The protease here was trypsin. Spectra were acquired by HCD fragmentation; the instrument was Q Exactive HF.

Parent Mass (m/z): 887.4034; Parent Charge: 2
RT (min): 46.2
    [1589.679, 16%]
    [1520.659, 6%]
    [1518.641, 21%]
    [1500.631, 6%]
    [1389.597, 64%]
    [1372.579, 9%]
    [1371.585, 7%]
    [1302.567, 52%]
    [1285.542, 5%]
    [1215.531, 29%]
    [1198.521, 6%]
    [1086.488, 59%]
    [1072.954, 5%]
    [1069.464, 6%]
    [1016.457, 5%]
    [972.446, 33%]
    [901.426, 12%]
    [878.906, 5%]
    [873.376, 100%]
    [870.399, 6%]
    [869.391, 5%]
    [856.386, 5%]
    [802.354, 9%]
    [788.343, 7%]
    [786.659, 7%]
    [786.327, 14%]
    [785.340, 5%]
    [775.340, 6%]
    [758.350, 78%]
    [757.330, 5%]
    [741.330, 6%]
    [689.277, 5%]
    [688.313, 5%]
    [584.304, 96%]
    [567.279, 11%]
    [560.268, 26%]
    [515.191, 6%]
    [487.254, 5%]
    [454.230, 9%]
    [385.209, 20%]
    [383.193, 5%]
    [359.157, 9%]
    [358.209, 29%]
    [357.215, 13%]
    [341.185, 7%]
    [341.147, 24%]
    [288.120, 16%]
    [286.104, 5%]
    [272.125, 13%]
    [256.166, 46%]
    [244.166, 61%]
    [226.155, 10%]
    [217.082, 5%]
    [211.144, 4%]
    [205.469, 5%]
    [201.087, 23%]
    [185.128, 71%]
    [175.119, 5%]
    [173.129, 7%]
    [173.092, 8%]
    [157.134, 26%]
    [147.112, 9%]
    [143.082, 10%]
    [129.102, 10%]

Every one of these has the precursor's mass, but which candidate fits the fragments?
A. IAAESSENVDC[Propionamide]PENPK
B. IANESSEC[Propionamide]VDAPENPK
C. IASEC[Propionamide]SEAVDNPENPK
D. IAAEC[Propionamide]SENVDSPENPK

A, peptide IAAESSENVDC[Propionamide]PENPK.

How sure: 90%
Fragment matches: 129.102 [y1-18], 143.082 [int AA], 147.112 [y1], 157.134 [a2], 173.092 [int AE-28], 185.128 [b2], 201.087 [int AE], 217.082 [int ES], 226.155 [y2-18], 244.166 [y2], 256.166 [b3], 272.125 [int AAE], 288.120 [int AES], 341.147 [int PEN], 341.185 [y3-17], 357.215 [a4], 358.209 [y3], 359.157 [int AAES], 385.209 [b4], 454.230 [b5-18], 487.254 [y4], 515.191 [int C[Propionamide]PEN], 567.279 [y5-17], 584.304 [y5], 688.313 [b7], 741.330 [y6-17], 758.350 [y6], 802.354 [b8], 873.376 [y7], 901.426 [b9], 972.446 [y8], 1016.457 [b10], 1069.464 [y9-17], 1086.488 [y9], 1215.531 [y10], 1285.542 [y11-17], 1302.567 [y11], 1371.585 [y12-18], 1372.579 [y12-17], 1389.597 [y12], 1500.631 [y13-18], 1518.641 [y13], 1589.679 [y14]